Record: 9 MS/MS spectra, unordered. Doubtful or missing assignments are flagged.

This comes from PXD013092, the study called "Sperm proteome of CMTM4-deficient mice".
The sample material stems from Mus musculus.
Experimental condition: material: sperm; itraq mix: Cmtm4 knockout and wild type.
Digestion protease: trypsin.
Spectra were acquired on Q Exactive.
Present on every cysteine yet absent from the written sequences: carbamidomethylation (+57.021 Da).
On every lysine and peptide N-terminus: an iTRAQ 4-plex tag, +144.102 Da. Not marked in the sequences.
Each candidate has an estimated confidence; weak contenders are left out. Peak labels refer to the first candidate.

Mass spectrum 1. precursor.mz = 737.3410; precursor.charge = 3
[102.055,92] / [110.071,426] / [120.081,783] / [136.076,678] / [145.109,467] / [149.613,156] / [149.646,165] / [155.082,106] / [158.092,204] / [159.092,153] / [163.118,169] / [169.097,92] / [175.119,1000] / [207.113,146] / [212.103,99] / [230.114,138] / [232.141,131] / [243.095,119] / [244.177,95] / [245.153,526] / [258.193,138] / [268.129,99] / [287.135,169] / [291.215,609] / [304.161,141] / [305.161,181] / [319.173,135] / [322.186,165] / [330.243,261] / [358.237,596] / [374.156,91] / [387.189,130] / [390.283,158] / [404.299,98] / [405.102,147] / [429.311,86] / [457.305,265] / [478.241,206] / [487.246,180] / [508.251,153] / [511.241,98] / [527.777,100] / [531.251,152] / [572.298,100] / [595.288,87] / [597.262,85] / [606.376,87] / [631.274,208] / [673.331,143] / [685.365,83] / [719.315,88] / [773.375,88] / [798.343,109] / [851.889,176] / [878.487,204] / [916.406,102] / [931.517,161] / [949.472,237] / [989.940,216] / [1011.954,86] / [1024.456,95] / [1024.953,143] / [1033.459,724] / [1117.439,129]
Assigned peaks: y1 at 175.12, imm F at 120.08, imm Y at 136.08, tag ion at 145.11, y7 at 949.47, y17 2+ at 989.94, y1-NH3 at 158.09, y2-NH3 at 305.16, y15 2+ at 851.89, y2 at 322.19, b3 at 508.25, b1 at 232.14, y16 2+ at 916.41, imm E at 102.06, b4 at 595.29, y5 at 685.37
Best candidate: SFESTVGQGSDTYSYIFR with a sodium ion in place of a proton (+21.982 Da); the site is not settled
Estimated probability: 40%
Also possible: none in contention

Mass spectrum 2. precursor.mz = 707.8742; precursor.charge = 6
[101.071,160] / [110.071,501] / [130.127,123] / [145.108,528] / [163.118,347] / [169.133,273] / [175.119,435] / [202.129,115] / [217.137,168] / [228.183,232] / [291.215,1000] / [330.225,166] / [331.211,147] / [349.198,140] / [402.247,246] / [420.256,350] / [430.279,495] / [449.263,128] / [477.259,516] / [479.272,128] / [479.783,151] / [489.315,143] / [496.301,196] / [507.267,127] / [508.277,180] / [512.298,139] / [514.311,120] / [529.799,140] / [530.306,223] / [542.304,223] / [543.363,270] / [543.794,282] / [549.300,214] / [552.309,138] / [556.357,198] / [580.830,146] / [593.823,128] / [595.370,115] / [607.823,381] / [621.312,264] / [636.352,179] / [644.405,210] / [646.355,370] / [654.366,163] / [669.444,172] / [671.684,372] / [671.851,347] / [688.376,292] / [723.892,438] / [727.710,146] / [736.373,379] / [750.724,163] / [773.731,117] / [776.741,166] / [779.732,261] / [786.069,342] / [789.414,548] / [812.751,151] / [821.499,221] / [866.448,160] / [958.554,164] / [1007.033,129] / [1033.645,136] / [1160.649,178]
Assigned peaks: y1 at 291.22, y11 2+ at 789.41, tag ion at 145.11, b3 at 477.26, imm H at 110.07, y10 2+ at 723.89, b10 2+ at 607.82, b12 2+ at 736.37, b16 3+ at 671.68, y2 at 420.26, b11 2+ at 671.85, y9 2+ at 688.38, b9 2+ at 543.79, y2-H2O at 402.25, y6 2+ at 530.31, PDGK internal at 542.30, y4 at 821.50, y3 at 549.30, b8 2+ at 508.28, y8-NH3 2+ at 636.35, y7 at 1160.65, GK internal at 330.23, y5 at 958.55, imm Q at 101.07, y5 2+ at 479.78, y7 2+ at 580.83, b18 3+ at 727.71, b2 at 349.20, b16 2+ at 1007.03, a3 at 449.26, b1 at 202.13
Best candidate: GFQPSRPTAQQEPDGKPASSPVIMASQTTHKEEK via the M+1 peak
Estimated probability: 99%
Also possible: none in contention

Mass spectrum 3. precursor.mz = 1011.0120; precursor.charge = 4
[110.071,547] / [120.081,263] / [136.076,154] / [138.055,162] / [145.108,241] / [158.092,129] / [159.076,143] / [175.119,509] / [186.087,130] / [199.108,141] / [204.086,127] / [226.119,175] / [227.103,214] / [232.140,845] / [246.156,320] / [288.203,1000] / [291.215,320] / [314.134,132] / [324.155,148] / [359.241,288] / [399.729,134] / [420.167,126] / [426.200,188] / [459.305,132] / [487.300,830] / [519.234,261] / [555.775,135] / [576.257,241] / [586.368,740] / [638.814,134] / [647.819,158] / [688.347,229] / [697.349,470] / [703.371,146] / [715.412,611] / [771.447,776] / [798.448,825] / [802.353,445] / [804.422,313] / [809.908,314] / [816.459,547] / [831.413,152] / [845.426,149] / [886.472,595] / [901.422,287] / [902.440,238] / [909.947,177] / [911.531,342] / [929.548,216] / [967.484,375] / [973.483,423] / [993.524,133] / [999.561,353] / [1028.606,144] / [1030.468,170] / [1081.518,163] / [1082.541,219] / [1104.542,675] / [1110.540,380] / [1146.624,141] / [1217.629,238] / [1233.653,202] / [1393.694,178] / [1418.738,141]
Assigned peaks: y7 at 771.45, y5 at 586.37, y8 at 886.47, imm H at 110.07, y1 at 175.12, b13 2+ at 697.35, b9 at 973.48, b10 at 1110.54, y9 at 999.56, y2 at 246.16, b15 2+ at 809.91, y3 at 359.24, b17-NH3 2+ at 901.42, imm F at 120.08, tag ion at 145.11, b8 at 902.44, b13-H2O 2+ at 688.35, a10 at 1082.54, y11 at 1233.65, PQAE internal at 426.20, b13 at 1393.69, b17 2+ at 909.95, PQ internal at 226.12, b21 2+ at 1081.52, b12 2+ at 647.82, b7 at 831.41, b16 2+ at 845.43, GT internal at 159.08, y13 at 1418.74, y10 at 1146.62, b10 2+ at 555.78, b12-H2O 2+ at 638.81, GQ internal at 186.09, y1-NH3 at 158.09
Best candidate: AGSTNQQAAHPSVPQAEGTGQVFLTGQSFLN[Deamidated]GQNLLAR via the M+1 peak
Estimated probability: 90%
Also possible: none in contention

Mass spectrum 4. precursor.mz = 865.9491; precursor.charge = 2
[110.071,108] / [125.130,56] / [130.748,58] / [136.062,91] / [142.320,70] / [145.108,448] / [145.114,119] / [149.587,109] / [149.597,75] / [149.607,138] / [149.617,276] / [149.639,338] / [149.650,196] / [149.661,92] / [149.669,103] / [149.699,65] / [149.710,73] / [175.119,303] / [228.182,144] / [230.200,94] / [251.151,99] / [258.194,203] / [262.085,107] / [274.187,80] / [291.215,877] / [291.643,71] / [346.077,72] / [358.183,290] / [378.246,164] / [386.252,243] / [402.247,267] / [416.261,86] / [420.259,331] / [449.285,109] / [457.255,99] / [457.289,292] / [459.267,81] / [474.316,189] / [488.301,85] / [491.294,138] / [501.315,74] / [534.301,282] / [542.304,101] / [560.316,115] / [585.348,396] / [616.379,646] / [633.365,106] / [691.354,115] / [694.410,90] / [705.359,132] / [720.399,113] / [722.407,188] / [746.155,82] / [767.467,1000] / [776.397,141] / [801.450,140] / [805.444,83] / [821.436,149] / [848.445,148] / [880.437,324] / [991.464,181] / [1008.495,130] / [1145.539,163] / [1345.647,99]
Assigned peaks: y1 at 291.22, tag ion at 145.11, b4 at 585.35, y2 at 420.26, y6 at 880.44, b3 at 457.29, y3 at 534.30, y2-H2O at 402.25, b2 at 386.25, b1 at 258.19, b5 at 722.41, y7-NH3 at 991.46, y8 at 1145.54, y7 at 1008.50, y5 at 720.40, imm H at 110.07, y4 at 633.37, a1 at 230.20, a5 at 694.41, y1-NH3 at 274.19
Best candidate: LQAQHQCSVNEK via the M+1 peak
Estimated probability: 99%
Also possible: none in contention

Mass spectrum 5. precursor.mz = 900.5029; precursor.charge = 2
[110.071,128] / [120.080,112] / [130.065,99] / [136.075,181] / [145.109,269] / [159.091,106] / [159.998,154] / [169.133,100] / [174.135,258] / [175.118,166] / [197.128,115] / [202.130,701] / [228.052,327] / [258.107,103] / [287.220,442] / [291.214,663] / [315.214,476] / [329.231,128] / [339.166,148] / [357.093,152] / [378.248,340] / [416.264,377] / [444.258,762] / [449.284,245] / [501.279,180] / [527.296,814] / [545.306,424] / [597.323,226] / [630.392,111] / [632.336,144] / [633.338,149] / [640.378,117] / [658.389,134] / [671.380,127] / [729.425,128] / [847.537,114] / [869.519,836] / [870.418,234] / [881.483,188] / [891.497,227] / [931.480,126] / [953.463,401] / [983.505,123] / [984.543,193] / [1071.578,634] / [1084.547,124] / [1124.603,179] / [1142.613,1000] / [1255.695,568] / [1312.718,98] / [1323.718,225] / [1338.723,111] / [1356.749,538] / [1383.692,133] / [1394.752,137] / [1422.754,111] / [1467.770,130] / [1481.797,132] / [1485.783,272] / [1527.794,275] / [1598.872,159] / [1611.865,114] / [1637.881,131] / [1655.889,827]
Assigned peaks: y10 at 1142.61, b4-H2O at 527.30, b3 at 444.26, b1 at 202.13, y1 at 291.21, y9 at 1071.58, y11 at 1255.70, y12 at 1356.75, b2 at 315.21, a2 at 287.22, b4 at 545.31, b8 at 953.46, a3 at 416.26, y2 at 378.25, y13 at 1485.78, tag ion at 145.11, a1 at 174.14, y3 at 449.28, precursor-H2O 2+ at 891.50, y8 at 984.54, y10-H2O at 1124.60, y14 at 1598.87, a13 at 1394.75, b5 at 658.39, y13-H2O at 1467.77, b6 at 729.43, b5-H2O at 640.38, y7 at 847.54, a5 at 630.39, y12-H2O at 1338.72, b13 at 1422.75
Best candidate: GLETIASDVVSLASK + a sodium ion in place of a proton (+21.982 Da) (site open)
Estimated probability: 90%
Also possible: none in contention

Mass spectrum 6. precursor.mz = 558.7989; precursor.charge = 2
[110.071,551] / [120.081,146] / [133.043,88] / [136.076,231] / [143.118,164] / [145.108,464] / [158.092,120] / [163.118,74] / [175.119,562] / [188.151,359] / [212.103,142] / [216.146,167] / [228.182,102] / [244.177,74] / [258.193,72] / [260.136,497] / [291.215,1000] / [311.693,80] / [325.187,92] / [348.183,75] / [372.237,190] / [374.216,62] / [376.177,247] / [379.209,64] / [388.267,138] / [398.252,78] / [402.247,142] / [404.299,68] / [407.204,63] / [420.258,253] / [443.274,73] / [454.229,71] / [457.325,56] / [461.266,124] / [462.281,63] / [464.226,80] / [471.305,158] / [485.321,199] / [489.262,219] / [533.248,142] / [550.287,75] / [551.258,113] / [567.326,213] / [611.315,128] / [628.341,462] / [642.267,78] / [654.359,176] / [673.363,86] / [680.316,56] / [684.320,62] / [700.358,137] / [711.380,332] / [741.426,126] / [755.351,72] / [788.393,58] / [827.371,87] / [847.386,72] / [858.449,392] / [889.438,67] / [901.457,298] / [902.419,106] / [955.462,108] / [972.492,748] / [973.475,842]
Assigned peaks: y1 at 175.12, tag ion at 145.11, y5 at 628.34, a1 at 188.15, y7 at 901.46, b2 at 376.18, b3 at 489.26, b1 at 216.15, b5 at 700.36, y5-NH3 at 611.32, y6 at 741.43, a3 at 461.27, y1-NH3 at 158.09, LPN internal at 325.19, imm C(cam) at 133.04, a2 at 348.18, precursor-NH3 2+ at 550.29, PNLE internal at 454.23
Best candidate: ACLPNLER
Estimated probability: 99%
Also possible: none in contention

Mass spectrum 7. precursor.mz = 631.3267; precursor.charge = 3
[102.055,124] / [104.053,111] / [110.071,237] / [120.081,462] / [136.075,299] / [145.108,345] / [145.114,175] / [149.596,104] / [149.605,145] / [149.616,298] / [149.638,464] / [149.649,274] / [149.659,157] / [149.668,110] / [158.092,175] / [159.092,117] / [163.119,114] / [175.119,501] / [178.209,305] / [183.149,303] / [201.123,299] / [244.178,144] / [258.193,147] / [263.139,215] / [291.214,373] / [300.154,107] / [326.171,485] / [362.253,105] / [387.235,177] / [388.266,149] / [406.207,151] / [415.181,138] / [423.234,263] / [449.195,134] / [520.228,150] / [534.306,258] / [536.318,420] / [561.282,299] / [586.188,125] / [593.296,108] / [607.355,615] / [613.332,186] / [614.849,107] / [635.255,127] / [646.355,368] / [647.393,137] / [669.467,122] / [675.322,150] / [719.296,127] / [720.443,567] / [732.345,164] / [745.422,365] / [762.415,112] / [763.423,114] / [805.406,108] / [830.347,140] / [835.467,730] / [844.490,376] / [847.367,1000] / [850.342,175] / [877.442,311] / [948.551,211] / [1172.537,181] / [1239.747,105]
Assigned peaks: b6 at 847.37, y7 at 835.47, y5 at 607.36, y6 at 720.44, y1 at 175.12, DPL internal at 326.17, imm F at 120.08, y4 at 536.32, tag ion at 145.11, b3 at 561.28, y3 at 423.23, y8 at 948.55, b9 at 1172.54, y1-NH3 at 158.09, b5 at 732.35, y3-NH3 at 406.21, b4 at 675.32, b1 at 244.18, b6-NH3 at 830.35, imm W at 159.09, DIA internal at 300.15
Best candidate: VW[Oxidation]DNGDPLDIALFTR
Estimated probability: 75%
Also possible: none in contention

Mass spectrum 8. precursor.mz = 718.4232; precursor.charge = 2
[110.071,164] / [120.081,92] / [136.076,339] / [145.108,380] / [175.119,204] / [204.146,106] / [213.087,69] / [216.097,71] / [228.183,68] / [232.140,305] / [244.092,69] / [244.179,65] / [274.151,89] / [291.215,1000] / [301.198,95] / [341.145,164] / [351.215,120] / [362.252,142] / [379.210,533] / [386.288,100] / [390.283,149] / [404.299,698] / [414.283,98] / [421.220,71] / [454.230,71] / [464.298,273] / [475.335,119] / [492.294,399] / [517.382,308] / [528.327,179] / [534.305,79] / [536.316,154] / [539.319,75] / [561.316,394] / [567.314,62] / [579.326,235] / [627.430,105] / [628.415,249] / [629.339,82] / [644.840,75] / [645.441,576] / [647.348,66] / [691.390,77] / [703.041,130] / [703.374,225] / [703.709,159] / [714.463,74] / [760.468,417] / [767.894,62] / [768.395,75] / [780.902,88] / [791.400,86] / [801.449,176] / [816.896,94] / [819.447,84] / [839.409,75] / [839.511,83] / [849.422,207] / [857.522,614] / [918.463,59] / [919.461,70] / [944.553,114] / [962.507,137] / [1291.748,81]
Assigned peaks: y1 at 291.22, y2 at 404.30, y6 at 857.52, y4 at 645.44, b2 at 379.21, y5 at 760.47, b3 at 492.29, b4-H2O at 561.32, tag ion at 145.11, y3 at 517.38, b1 at 232.14, a3 at 464.30, y4-NH3 at 628.42, b4 at 579.33, PN[Deamidated]Q internal at 341.15, a2 at 351.22, y7 at 944.55, a1 at 204.15, y4-H2O at 627.43, y2-H2O at 386.29, imm F at 120.08, b6 at 791.40, PN[Deamidated]QI internal at 454.23, N[Deamidated]Q-CO internal at 216.10, b7 at 919.46, PN[Deamidated] internal at 213.09, N[Deamidated]Q internal at 244.09, PN[Deamidated]QIL internal at 567.31
Best candidate: SFLSPN[Deamidated]QILK
Estimated probability: 99%
Also possible: none in contention

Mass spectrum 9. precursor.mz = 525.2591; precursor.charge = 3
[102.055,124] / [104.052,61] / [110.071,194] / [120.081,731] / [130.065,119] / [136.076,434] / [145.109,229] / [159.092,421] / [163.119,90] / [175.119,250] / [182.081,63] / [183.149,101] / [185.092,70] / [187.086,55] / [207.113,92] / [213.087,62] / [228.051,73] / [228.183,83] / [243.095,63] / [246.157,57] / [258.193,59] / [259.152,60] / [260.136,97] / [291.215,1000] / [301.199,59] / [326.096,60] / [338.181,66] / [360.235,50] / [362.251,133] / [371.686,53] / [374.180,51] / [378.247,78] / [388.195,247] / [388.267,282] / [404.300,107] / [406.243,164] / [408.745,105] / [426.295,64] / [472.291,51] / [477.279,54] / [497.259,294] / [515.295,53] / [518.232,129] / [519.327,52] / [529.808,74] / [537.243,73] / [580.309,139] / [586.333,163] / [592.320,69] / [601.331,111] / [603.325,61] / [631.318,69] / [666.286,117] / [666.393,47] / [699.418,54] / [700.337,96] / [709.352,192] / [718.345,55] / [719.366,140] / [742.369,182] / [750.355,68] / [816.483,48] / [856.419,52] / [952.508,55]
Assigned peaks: imm F at 120.08, imm Y at 136.08, y1 at 175.12, tag ion at 145.11, y5 at 709.35, y4 at 580.31, b4 at 518.23, imm E at 102.06, b1 at 260.14, b6-H2O at 700.34, b5 at 631.32, y2 at 338.18, a5 at 603.33, b6 at 718.35, y6 at 856.42, b2 at 374.18
Best candidate: N[Deamidated]NSGLSFEELYR
Estimated probability: 50%
Also possible: NN[Deamidated]SGLSFEELYR (50%)
Positional isomers that this scan does not fully resolve.